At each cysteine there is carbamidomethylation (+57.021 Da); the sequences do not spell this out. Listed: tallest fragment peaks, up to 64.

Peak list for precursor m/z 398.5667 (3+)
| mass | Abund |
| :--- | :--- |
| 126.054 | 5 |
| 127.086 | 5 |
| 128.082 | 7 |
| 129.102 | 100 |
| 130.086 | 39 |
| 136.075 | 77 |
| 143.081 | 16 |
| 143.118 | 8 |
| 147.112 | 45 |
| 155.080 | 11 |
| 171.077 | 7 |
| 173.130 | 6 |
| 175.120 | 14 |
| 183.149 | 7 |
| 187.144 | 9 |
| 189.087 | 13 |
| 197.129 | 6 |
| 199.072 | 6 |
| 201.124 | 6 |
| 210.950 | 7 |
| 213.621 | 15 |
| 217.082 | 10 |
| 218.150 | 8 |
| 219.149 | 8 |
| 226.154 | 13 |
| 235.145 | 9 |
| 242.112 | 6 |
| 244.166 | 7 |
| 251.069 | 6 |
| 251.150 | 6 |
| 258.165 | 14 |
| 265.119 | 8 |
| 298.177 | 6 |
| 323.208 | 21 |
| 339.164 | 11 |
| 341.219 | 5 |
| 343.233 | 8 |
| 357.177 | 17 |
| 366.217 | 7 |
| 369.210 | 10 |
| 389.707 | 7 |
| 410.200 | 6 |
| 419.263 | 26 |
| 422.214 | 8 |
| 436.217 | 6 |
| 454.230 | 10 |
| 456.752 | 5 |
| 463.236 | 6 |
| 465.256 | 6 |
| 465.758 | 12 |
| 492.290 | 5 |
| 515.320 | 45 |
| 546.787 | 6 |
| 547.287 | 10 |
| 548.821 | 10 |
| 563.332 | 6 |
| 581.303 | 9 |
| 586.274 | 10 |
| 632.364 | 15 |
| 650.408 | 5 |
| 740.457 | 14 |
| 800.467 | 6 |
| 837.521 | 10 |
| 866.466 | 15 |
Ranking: {"PGTTPPKPSLAK": 0.90}
Mods: none
Chemical formula: C54H92N14O16
Precursor error: -2.8 ppm
Explained intensity: 50%
Backbone bonds with an ion: 7 of 11
Measured neutral mass: 1192.678 Da
Order not shown by the fragments: P6-K7, P8-L10
Peak annotations: 127.09 is a2; 129.10 is y1-H2O; 130.09 is y1-NH3; 147.11 is y1; 155.08 is b2; 201.12 is y2-NH3; 218.15 is y2; 258.17 is y5 2+; 298.18 is PSL internal; 323.21 is PPK internal; 339.16 is b4-H2O; 357.18 is b4; 366.22 is y11 3+; 369.21 is PSLA internal; 419.26 is y8 2+; 436.22 is b5-H2O; 454.23 is b5; 515.32 is y5; 548.82 is y11 2+; 740.46 is y7; 837.52 is y8

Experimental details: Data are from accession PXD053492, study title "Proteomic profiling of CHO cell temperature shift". Species of origin: Cricetulus griseus. Sample conditions: strain: CHO-K1 (monoclonal antibody producing); material: cells; medium: SFM-II; treatment: temperature shift to 31 °C. The enzyme used for digestion was trypsin. Acquisition details: instrument Orbitrap Eclipse, fragmentation HCD.